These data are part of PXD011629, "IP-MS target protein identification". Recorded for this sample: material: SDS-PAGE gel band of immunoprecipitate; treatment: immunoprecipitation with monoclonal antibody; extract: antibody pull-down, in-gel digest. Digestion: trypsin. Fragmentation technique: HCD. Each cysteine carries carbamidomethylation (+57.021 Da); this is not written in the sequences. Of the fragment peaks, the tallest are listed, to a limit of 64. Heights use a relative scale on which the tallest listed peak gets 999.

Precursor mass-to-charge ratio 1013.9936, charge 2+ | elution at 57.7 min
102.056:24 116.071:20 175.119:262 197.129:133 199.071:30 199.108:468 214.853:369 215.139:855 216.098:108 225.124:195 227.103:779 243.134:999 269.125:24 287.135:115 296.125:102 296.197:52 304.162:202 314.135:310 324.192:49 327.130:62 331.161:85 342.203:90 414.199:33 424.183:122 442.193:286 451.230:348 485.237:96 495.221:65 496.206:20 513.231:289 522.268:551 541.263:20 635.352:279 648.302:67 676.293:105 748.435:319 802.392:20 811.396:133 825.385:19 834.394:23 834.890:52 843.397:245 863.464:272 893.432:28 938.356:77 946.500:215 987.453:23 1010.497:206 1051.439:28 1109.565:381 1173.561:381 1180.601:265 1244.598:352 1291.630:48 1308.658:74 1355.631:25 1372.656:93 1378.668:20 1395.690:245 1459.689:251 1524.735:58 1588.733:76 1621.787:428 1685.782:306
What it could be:
1. ELVPESQAYM[+15.9949]DLLAFER | secure, 99%
Chemical formula: C90H139N21O30S
Bond coverage: 15 of 16
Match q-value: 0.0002
Residues the ladder does not order: E1-L2
Explained peaks: 175.119 [y1] | 304.162 [y2] | 451.230 [y3] | 522.268 [y4] | 635.352 [y5] | 748.435 [y6] | 863.464 [y7] | 1010.497 [y8] | 1173.561 [y9] | 1244.598 [y10] | 1372.656 [y11] | 1459.689 [y12] | 1588.733 [y13] | 1685.782 [y14] | 843.397 [y14 2+] | 243.134 [b2] | 342.203 [b3] | 287.135 [y2-NH3] | 946.500 [y8-CH4SO] | 1109.565 [y9-CH4SO] | 1180.601 [y10-CH4SO] | 1308.658 [y11-CH4SO] | 1355.631 [y11-NH3] | 1395.690 [y12-CH4SO] | 1524.735 [y13-CH4SO] | 1621.787 [y14-CH4SO] | 811.396 [y14-CH4SO 2+] | 834.394 [y14-H2O 2+] | 834.890 [y14-NH3 2+] | 225.124 [b2-H2O] | 324.192 [b3-H2O] | 102.056 [a1] | 215.139 [a2] | 197.129 [int VP] | 199.108 [int PE-CO] | 216.098 [int SQ] | 227.103 [int PE] | 296.125 [int PES-H2O] | 314.135 [int PES] | 442.193 [int PESQ] | 513.231 [int PESQA] | 676.293 [int PESQAY]